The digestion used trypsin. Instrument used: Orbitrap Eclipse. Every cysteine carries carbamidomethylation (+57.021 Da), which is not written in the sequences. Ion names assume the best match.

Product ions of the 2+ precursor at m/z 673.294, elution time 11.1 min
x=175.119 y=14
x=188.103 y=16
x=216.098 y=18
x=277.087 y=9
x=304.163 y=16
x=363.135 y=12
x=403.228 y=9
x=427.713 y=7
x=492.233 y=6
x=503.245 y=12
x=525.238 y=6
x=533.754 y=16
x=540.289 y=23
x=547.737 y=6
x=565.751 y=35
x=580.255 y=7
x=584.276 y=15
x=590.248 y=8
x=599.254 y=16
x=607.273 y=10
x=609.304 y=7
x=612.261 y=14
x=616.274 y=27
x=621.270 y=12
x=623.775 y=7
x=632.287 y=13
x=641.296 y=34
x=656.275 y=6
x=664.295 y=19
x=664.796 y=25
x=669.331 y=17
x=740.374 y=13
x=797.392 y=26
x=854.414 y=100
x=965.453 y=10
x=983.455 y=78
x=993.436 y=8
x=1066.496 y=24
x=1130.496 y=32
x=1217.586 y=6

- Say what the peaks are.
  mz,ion
175.119,y1 +R
304.163,y2 +E
403.228,y3 +V
540.289,y4 +H
669.331,y5 +E
740.374,y6 +A
797.392,y7 +G
854.414,y8 +G
427.713,y8(2+)
983.455,y9 +E
492.233,y9(2+)
1130.496,y10 +M(+15.99)
565.751,y10(2+)
616.274,y11(2+) +T
216.098,b2 +NT
363.135,b3 +M(+15.99)
965.453,y9-18
1066.496,y10-64
533.754,y10-64(2+)
584.276,y11-64(2+)
607.273,y11-18(2+)
188.103,a2
641.296,p-64(2+)
664.295,p-18(2+)
277.087,M(+15.99)E internal
664.796,p-18(2+) iso1

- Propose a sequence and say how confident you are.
  NTM(+15.99)EGGAEHVER
P(correct): 99%
Other candidates: nothing close

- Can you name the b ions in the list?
  b2 and b3.

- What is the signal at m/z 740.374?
  For m/z 740.374, the assignment is y6: the last 6 residues (AEHVER), charge 1+.

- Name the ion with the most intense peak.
  The m/z 854.414 peak is y8, meaning the last 8 residues (GGAEHVER), charge 1+.